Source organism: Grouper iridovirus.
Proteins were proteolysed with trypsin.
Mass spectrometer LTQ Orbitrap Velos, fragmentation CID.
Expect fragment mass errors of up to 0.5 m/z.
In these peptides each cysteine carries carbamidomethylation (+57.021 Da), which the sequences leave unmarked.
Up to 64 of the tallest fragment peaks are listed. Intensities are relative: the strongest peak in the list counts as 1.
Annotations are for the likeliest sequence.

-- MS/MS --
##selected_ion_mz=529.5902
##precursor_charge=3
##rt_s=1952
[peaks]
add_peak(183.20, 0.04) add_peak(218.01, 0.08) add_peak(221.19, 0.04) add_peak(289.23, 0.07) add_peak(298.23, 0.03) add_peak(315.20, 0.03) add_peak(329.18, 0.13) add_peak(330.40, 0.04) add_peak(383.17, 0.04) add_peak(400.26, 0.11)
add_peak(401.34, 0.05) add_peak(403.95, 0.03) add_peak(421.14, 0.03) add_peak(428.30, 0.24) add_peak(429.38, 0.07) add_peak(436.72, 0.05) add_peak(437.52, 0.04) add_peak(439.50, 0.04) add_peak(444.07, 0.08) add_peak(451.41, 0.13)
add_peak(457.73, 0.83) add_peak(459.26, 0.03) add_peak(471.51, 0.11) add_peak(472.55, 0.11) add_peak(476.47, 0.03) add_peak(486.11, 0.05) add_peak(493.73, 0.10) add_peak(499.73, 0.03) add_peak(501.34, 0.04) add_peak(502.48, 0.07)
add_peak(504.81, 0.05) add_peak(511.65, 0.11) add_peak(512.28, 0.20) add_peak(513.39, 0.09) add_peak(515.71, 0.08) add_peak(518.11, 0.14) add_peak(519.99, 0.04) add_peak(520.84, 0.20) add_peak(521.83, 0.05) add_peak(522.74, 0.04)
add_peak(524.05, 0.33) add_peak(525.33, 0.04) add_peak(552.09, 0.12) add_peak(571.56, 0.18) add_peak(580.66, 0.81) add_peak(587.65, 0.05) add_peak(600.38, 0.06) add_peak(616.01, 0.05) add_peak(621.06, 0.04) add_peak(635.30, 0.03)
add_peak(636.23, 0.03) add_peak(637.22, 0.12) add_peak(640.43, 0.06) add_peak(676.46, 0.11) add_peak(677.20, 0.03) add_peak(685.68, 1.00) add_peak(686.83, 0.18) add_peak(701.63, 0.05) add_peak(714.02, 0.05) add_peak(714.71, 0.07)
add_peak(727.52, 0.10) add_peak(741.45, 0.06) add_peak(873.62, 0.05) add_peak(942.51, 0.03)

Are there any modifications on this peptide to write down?
No modifications to list.

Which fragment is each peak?
329.18 [y3]; 600.38 [y6]; 501.34 [y10 2+]; 552.09 [y11 2+]; 637.22 [y13 2+]; 685.68 [y14 2+]; 457.73 [y14 3+]; 714.02 [y15 2+]; 218.01 [b2]; 315.20 [b3]; 525.33 [y5-H2O]; 676.46 [y14-H2O 2+]; 428.30 [y4 or b4]; 580.66 [y12 2+ or b12 2+]

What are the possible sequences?
CGPIGTKGDTGDVGPR
Confidence: confident